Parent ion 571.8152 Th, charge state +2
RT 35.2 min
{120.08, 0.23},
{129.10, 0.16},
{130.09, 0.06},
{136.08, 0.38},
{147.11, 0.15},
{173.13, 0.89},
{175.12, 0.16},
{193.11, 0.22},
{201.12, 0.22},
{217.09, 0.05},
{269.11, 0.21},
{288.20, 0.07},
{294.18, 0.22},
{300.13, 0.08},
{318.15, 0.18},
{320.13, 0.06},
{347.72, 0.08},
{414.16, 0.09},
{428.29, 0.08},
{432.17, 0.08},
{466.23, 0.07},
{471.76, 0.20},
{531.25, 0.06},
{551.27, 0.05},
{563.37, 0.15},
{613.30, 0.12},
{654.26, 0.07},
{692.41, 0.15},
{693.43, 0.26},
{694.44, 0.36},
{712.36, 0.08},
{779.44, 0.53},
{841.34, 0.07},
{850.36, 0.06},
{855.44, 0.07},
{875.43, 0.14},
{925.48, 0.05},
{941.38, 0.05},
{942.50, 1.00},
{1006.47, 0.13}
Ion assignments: y1 +R = 175.12 | y4 +FLK = 563.37 | y5 +E = 692.41 | y6 +S = 779.44 | y7 +Y = 942.50 | y7++ = 471.76 | b2 +SI = 201.12 | y7-NH3 = 925.48 | a2 = 173.13 | imm. F = 120.08 | imm. Y = 136.08
Peptide candidates:
  SIYSEFLKR - very high, 98%
PTMs: none
Molecular formula: C53H83N13O15
Mass error: +2.4 ppm
Matched intensity: 54%
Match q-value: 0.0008
Precursor neutral mass: 1141.616 Da
Order not fixed by the main ion series: S1-I2, F6-K8

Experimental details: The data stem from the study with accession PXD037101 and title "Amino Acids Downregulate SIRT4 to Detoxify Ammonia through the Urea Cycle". Sampled organism(s): Mus musculus. Conditions of this sample: material: liver; extract: carbamyl-lysine peptide immunoenrichment. Peptides were produced with trypsin as the protease. Instrument = Orbitrap Fusion Lumos; fragmentation = HCD.